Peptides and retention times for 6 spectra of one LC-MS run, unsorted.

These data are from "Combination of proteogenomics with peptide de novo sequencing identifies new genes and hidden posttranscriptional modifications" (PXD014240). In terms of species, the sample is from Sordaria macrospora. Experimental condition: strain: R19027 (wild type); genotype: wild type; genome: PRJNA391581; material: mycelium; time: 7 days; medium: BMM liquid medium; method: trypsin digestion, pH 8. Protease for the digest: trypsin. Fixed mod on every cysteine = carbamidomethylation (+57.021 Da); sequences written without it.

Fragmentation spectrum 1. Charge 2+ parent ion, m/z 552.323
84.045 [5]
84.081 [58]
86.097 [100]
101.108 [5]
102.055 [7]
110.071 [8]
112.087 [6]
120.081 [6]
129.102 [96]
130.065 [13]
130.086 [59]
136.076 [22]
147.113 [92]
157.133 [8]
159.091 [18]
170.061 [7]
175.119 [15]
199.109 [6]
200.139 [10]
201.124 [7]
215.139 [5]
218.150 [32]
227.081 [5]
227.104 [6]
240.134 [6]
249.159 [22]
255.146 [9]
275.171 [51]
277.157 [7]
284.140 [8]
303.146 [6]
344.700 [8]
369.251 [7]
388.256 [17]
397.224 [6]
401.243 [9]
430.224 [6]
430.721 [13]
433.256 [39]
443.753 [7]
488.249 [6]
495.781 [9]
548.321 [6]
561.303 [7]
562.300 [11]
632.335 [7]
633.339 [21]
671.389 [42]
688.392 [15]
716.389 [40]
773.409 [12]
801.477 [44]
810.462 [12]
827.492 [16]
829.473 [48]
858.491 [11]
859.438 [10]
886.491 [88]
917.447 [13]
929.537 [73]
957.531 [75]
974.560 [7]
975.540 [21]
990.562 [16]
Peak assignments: 84.08 is immonium K-17, 86.10 is immonium L/I, 101.11 is immonium K, 112.09 is immonium R-17, 129.10 is y1-18, 130.09 is y1-17, 136.08 is immonium Y, 147.11 is y1, 159.09 is immonium W, 200.14 is y2-18, 201.12 is y2-17, 218.15 is y2, 249.16 is a2, 275.17 is y3, 277.16 is b2, 284.14 is internal PW, 388.26 is y4, 397.22 is internal PWL, 433.26 is b3, 443.75 is b7^2, 495.78 is y8^2, 671.39 is y6, 688.39 is a5, 716.39 is b5, 801.48 is a6, 810.46 is y7-17, 827.49 is y7, 829.47 is b6, 886.49 is b7, 929.54 is a8, 957.53 is b8, 990.56 is y8
Potential peptides:
* LYRPWLGAK (prob. 99%)
Recorded at 30.5 min

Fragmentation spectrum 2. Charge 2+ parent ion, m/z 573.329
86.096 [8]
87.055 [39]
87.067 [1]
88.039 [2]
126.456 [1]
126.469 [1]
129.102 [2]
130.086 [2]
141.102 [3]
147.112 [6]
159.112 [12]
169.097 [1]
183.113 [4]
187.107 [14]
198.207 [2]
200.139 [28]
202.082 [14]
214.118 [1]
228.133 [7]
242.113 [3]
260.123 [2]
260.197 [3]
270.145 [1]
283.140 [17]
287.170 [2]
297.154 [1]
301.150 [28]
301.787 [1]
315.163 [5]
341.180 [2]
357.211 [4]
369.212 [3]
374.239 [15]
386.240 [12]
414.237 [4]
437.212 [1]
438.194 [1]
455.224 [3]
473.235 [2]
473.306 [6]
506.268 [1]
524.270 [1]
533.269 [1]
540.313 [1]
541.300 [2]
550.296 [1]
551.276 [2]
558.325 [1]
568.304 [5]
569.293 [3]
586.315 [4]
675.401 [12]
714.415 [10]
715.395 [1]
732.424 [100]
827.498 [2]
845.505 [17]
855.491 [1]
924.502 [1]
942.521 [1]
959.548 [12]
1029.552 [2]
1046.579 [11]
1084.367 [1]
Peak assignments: 86.10 is immonium L/I, 87.06 is immonium N, 129.10 is y1-18, 130.09 is y1-17, 147.11 is y1, 159.11 is a2, 169.10 is b2-18, 187.11 is b2, 200.14 is internal NI-28, 202.08 is internal SN, 214.12 is internal VN, 228.13 is internal NI, 242.11 is internal GTT-18, 260.12 is internal GTT, 260.20 is y2, 283.14 is b3-18, 297.15 is internal SNI-18, 301.15 is b3, 315.16 is internal SNI, 357.21 is y3-17, 374.24 is y3, 386.24 is a4, 414.24 is b4, 473.31 is y4, 675.40 is y6, 714.42 is y7-18, 715.40 is y7-17, 732.42 is y7, 827.50 is y8-18, 845.51 is y8, 942.52 is y9-17, 959.55 is y9, 1029.55 is y10-17, 1046.58 is y10
Potential peptides:
* VSNIGTTVNIK (prob. 99%)
Recorded at 29.7 min

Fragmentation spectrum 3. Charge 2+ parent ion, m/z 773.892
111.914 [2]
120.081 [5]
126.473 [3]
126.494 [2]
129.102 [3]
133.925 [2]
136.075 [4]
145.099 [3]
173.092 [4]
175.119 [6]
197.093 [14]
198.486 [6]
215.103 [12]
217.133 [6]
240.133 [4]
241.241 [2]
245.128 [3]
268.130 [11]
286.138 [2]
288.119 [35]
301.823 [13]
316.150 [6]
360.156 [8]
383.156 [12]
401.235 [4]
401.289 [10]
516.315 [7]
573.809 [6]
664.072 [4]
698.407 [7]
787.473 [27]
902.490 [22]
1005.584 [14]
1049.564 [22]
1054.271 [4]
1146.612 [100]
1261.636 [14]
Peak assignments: 120.08 is immonium F, 145.10 is internal TA-28, 173.09 is internal TA, 175.12 is y1, 197.09 is b2-18, 215.10 is b2, 217.13 is internal PF-28, 245.13 is internal PF, 268.13 is b3-18, 286.14 is b3, 288.12 is internal TAD, 360.16 is internal DPF, 383.16 is b4-18, 401.29 is y3, 516.32 is y4, 573.81 is y10^2, 787.47 is y7, 902.49 is y8, 1049.56 is y9, 1146.61 is y10, 1261.64 is y11
Potential peptides:
* [Acetyl]-ATADPFDSALDLLR (prob. 99%)
Recorded at 114.9 min

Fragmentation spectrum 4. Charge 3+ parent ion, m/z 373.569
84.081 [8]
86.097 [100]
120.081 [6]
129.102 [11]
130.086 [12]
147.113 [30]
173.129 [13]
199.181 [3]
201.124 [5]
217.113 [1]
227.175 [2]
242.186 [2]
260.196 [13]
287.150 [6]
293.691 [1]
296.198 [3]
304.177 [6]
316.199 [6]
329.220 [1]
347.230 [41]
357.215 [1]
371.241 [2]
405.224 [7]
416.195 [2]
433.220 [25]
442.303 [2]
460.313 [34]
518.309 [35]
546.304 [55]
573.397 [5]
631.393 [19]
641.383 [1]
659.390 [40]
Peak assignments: 84.08 is immonium K-17, 86.10 is immonium L/I, 120.08 is immonium F, 129.10 is y1-18, 130.09 is y1-17, 147.11 is y1, 173.13 is internal IS-28, 199.18 is internal LL-28, 201.12 is internal IS, 217.11 is b3^2, 227.18 is internal LL, 242.19 is y2-18, 260.20 is y2, 287.15 is b2-17, 304.18 is b2, 329.22 is y3-18, 347.23 is y3, 405.22 is a3, 416.20 is b3-17, 433.22 is b3, 442.30 is y4-18, 460.31 is y4, 518.31 is a4, 546.30 is b4, 573.40 is y5, 631.39 is a5, 641.38 is b5-18, 659.39 is b5
Potential peptides:
* FRELLISLK (prob. 99%)
Recorded at 49.9 min

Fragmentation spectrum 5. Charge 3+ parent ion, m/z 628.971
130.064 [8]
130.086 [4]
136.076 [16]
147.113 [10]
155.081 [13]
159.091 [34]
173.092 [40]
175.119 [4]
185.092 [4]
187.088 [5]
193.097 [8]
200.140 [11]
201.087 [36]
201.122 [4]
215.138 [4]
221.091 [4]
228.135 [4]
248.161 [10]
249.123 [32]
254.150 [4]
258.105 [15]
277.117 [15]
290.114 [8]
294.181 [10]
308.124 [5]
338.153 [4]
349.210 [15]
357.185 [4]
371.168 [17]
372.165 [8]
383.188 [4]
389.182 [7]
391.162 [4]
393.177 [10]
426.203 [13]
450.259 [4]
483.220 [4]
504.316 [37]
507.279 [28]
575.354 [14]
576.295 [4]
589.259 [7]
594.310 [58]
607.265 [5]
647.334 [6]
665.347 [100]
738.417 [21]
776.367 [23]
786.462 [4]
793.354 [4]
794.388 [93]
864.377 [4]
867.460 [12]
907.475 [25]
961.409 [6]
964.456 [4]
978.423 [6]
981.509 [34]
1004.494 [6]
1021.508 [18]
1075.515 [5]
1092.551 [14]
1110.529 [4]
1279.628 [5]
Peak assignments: 130.09 is y1-17, 136.08 is immonium Y, 147.11 is y1, 159.09 is immonium W, 173.09 is a2, 193.10 is internal GY-28, 200.14 is internal NL-28, 201.09 is b2, 221.09 is internal GY, 228.14 is internal NL, 248.16 is y2, 258.11 is b3, 290.11 is internal GYS-18, 308.12 is internal GYS, 349.21 is y3, 372.17 is internal WAN, 389.18 is y8-17^2, 450.26 is y4, 507.28 is y5, 576.30 is y6-18, 589.26 is b6-18, 594.31 is y6, 607.27 is b6, 647.33 is y7-18, 665.35 is y7, 776.37 is y8-18, 793.35 is b7, 794.39 is y8, 864.38 is b8, 907.48 is y9, 961.41 is b9-17, 978.42 is b9, 1004.49 is y10-17, 1021.51 is y10, 1075.52 is y11-17, 1092.55 is y11
Potential peptides:
* AEGYSVWANLEASGTTTK (prob. 99%)
Recorded at 58.6 min

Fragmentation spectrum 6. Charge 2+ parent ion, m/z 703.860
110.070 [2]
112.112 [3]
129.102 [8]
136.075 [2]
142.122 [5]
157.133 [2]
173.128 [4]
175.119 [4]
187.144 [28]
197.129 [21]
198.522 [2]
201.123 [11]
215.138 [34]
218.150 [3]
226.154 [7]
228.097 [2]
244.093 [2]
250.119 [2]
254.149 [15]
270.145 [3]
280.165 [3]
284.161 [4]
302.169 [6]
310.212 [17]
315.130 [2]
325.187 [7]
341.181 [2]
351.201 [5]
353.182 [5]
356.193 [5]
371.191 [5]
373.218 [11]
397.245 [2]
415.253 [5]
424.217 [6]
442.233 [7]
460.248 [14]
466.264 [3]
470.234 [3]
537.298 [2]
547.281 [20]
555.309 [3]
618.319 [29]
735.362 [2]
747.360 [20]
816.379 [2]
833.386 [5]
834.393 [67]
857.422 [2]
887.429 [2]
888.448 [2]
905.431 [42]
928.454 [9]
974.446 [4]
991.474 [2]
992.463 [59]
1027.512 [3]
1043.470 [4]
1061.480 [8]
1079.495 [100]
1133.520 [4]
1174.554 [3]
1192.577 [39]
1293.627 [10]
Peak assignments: 173.13 is internal IS-28, 175.12 is y1, 187.14 is a2, 197.13 is b2-18, 201.12 is internal IS, 215.14 is b2, 284.16 is internal TIS-18, 302.17 is internal TIS, 310.21 is b3-18, 356.19 is y3-17, 373.22 is y3, 397.25 is b4-18, 415.25 is b4, 460.25 is y4, 547.28 is y5, 555.31 is b6-18, 618.32 is y6, 747.36 is y7, 816.38 is y8-18, 834.39 is y8, 905.43 is y9, 974.45 is y10-18, 992.46 is y10, 1061.48 is y11-18, 1079.50 is y11, 1192.58 is y12, 1293.63 is y13
Potential peptides:
* ITISSASEASSPTR (prob. 99%)
Recorded at 24.7 min